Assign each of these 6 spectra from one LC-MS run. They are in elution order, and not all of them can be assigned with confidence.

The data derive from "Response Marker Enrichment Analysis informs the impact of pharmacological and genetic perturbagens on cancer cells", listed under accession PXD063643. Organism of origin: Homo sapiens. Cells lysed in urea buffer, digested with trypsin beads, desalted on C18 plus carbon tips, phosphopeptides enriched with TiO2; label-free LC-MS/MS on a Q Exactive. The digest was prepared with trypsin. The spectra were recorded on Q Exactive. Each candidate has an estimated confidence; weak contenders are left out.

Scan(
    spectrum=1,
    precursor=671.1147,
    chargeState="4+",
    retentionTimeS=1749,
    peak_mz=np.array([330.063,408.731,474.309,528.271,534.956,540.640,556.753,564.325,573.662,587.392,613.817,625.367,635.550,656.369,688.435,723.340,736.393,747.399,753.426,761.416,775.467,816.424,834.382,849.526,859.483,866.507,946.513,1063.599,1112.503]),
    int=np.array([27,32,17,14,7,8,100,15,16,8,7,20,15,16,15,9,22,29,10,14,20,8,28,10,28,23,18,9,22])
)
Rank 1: RELEKPIQSKPQSPVIQAAAVS(+79.97)PK
Probability correct: 0.90
Interpreted peaks:
b4 528.271
y7-H3PO4 625.367
b5 656.369
y7 723.340
b6-NH3 736.393
b6 753.426
b13 2+ 761.416
y8-NH3 834.382
b15 2+ 859.483
b7 866.507
b9-H2O 1063.599

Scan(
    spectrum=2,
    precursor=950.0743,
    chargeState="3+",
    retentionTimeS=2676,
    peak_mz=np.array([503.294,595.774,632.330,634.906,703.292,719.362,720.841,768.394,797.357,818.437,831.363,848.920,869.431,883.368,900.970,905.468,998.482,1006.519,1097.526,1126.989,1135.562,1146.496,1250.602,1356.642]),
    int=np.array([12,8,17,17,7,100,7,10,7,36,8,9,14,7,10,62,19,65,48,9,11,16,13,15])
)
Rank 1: LQKPS(+79.97)VFGNDSDDDDETSVSESLQR
Probability correct: 0.60
Lower-ranked matches: LQKPSVFGNDS(+79.97)DDDDETSVSESLQR - 0.30
Interpreted peaks for the first candidate:
y4 503.294
y5 632.330
y6 719.362
y7 818.437
y8 905.468
y9 1006.519
y10 1135.562
y11 1250.602

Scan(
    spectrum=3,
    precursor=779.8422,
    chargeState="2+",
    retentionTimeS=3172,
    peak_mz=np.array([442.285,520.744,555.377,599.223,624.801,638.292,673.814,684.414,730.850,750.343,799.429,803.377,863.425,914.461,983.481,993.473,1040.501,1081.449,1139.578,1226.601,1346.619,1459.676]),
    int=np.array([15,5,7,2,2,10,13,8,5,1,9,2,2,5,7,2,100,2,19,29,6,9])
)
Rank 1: SFSVGS(+79.97)DDELGPIR
Probability correct: 0.99
Interpreted peaks:
y4 442.285
y10-H3PO4 2+ 520.744
y6 684.414
p-H3PO4 2+ 730.850
y7 799.429
y8 914.461
y9-H3PO4 983.481
y10-H3PO4 1040.501
y9 1081.449
y11-H3PO4 1139.578
y12-H3PO4 1226.601

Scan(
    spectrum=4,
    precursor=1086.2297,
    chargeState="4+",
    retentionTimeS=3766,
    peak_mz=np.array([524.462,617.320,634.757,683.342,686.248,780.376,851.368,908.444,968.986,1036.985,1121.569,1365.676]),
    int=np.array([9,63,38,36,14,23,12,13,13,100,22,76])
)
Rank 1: VRSS(+79.97)DMDQQEDM(+15.99)ISGVENSNVSENDIPFNVQYPGQTSK with an M+1 precursor
Probability correct: 0.15
Lower-ranked matches: VRS(+79.97)SDMDQQEDM(+15.99)ISGVENSNVSENDIPFNVQYPGQTSK with an M+1 precursor - 0.10; VRSSDMDQQEDM(+15.99)ISGVENSNVS(+79.97)ENDIPFNVQYPGQTSK with an M+1 precursor - 0.05; VRSSDMDQQEDM(+15.99)ISGVENS(+79.97)NVSENDIPFNVQYPGQTSK with an M+1 precursor - 0.05
Interpreted peaks for the first candidate:
y6 617.320
y12 2+ 683.342
b11 2+ 686.248
y7 780.376
y8 908.444
y10 1121.569
y12 1365.676

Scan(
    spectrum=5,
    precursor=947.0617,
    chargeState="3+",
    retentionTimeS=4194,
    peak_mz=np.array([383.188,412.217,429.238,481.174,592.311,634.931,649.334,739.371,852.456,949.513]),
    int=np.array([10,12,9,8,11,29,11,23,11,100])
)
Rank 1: S(+79.97)VVDM(+15.99)DLDDTDDGDDNAPLFYQPGK with an M+1 precursor
Probability correct: 0.65
Lower-ranked matches: SVVDM(+15.99)DLDDT(+79.97)DDGDDNAPLFYQPGK with an M+1 precursor - 0.15; S(+79.97)VVDM(+15.99)DLDDTDDGDDN(+0.98)APLFYQPGK - 0.05
Interpreted peaks for the first candidate:
b4-H3PO4 383.188
y4-NH3 412.217
y4 429.238
b4 481.174
y5 592.311
internal PLFYQ 649.334
y6 739.371
y7 852.456
y8 949.513

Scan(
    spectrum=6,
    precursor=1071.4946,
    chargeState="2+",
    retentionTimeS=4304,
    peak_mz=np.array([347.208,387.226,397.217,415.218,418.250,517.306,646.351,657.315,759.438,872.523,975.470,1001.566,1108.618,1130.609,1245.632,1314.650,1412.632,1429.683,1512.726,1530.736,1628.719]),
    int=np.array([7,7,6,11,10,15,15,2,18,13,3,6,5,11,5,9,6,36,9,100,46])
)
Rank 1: SVDLVTDS(+79.97)DEEILEVATAR
Probability correct: 0.99
Interpreted peaks:
y3 347.208
a4 387.226
b4 415.218
y5 517.306
y6 646.351
y7 759.438
y8 872.523
y9 1001.566
y10 1130.609
y11 1245.632
y12-H3PO4 1314.650
y12 1412.632
y13-H3PO4 1429.683
y14-H3PO4 1530.736
y14 1628.719